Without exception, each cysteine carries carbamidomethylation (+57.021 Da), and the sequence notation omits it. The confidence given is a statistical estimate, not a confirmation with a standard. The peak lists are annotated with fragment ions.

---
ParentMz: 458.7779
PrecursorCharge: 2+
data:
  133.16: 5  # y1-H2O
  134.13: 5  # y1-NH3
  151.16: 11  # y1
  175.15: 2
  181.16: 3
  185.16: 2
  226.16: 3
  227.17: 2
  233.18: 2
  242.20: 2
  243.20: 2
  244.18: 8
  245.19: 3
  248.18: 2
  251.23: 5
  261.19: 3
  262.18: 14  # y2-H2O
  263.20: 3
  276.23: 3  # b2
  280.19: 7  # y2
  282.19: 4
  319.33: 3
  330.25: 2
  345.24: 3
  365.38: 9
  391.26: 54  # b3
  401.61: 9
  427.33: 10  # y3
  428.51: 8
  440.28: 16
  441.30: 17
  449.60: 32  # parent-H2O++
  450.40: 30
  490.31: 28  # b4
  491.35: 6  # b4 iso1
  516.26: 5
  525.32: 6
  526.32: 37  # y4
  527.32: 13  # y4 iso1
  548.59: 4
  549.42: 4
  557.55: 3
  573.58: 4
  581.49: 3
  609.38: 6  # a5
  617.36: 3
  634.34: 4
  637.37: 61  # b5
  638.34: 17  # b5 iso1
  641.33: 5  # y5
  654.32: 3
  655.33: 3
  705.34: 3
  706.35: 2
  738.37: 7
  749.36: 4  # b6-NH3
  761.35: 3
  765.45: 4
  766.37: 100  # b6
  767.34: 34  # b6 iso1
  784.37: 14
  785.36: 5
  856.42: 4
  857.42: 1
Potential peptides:
  R[+6.0201]LDVFEK[+4.0251] (99%)
Modified residues: a heavy SILAC label on R1 and a SILAC label on K7
Cleavages seen: 5 of 6
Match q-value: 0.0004
Species: Homo sapiens
Neutral mass: 915.541 Da
Order taken from the database: R1-L2

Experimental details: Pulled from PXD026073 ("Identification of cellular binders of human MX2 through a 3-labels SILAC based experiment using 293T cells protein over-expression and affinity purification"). The analysed material came from Homo sapiens. The sample: strain: 293T; material: cell lysate; extract: streptavidin affinity purification. The peptides result from digestion with trypsin. Measured on LTQ Orbitrap Velos. Fragment masses are of low resolution, good to about 0.5 m/z.